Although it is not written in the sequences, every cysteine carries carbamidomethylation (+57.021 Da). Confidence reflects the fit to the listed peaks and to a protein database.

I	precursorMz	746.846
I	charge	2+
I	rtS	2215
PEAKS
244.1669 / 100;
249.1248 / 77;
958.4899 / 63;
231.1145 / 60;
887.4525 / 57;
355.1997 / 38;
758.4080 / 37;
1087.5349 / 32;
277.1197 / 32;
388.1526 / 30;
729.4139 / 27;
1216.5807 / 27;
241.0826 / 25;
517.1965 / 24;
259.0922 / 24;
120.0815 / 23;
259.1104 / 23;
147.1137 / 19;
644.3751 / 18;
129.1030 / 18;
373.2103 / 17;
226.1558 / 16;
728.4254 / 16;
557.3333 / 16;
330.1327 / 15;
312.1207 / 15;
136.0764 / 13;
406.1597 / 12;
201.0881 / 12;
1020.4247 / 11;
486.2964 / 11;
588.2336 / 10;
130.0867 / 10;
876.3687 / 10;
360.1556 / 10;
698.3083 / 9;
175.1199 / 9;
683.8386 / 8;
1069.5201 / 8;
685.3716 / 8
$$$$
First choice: EFEEAENSALEPK (0.99)
Formula: C64H97N15O26; Monoisotopic mass: 1491.6729 Da; Protein match: Disintegrin and metalloproteinase domain-containing protein 21 (ADAM21, Q9UKJ8); Protein positions: 186-198; Neutral mass: 1491.677 Da; Order not shown by the fragments: E1-F2, N7-S8
Peak labels: F immonium 120.0815, y1-H2O 129.1030, y1-NH3 130.0867, y1 147.1137, int. EA 201.0881, y2-H2O 226.1558, int. EE-H2O 241.0826, y2 244.1669, a2 249.1248, int. EE 259.0922, b2-H2O 259.1104, b2 277.1197, int. EEA-H2O 312.1207, int. EEA 330.1327, y3-H2O 355.1997, y3 373.2103, b3-H2O 388.1526, b3 406.1597, y4 486.2964, b4-H2O 517.1965, y5 557.3333, b5-H2O 588.2336, y7 758.4080, y8 887.4525, y9 958.4899, y10-H2O 1069.5201, y10 1087.5349, y11 1216.5807

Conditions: The biological source of the sample is Homo sapiens. Fragment ions were generated by HCD.